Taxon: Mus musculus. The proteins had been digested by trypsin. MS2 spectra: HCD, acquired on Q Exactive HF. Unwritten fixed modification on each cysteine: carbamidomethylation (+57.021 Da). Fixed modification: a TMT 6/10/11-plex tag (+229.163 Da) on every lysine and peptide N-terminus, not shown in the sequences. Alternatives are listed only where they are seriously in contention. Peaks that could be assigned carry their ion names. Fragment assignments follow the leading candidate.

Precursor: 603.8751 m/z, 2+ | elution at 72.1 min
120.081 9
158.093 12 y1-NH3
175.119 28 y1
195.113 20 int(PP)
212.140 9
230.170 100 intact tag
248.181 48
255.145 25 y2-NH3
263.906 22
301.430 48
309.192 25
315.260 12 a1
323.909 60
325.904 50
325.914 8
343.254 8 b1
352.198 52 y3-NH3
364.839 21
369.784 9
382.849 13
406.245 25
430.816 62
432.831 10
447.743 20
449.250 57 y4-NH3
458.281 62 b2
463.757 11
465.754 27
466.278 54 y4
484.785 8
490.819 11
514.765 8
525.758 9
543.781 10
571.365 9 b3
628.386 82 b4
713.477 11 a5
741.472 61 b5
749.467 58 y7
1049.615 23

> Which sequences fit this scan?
{"IDIGLPPPR": 0.99}